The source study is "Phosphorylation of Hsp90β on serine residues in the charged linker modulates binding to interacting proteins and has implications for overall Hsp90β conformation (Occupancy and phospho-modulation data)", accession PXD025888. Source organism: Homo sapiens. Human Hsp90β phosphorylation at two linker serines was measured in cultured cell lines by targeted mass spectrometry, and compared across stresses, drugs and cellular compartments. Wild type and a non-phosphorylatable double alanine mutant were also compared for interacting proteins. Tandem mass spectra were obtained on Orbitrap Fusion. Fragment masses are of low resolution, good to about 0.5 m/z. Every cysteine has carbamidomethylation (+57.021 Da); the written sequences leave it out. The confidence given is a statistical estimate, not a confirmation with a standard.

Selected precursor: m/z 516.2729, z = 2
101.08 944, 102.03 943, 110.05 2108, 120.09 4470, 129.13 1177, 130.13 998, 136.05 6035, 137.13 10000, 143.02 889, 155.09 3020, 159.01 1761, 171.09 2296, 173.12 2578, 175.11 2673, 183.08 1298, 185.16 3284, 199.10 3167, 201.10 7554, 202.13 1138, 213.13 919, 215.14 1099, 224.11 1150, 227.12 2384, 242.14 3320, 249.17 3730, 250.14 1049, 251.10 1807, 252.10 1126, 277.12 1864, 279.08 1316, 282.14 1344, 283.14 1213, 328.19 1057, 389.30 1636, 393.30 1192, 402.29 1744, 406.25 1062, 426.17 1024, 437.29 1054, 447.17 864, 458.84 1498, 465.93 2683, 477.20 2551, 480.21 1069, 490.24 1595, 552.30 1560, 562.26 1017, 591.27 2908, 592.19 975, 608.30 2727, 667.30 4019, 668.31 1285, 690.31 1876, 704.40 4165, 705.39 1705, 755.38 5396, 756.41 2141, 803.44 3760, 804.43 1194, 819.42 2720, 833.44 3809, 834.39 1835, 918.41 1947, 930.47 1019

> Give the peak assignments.
ion	m/z
imm(F)	120.09
imm(Y)	136.05
y1-H2O	137.13
y1	155.09
a2	201.10
y2-H2O	224.11
y2	242.14
y3	389.30
y6 2+	402.29
y7 2+	458.84
b4	480.21
y4	552.30
y5	667.30
y5 isotope	668.31
y6	803.44
y6 isotope	804.43

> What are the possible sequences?
DLK(+8.01)DYFSK(+8.01)
Conf.: 99%

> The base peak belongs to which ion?
Peak at m/z 137.13, assigned y1-H2O: the last residue (K), charge 1+ after loss of water.

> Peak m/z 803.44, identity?
At m/z 803.44: y6, corresponding to the last 6 residues (KDYFSK), charge 1+.

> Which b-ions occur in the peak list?
b4.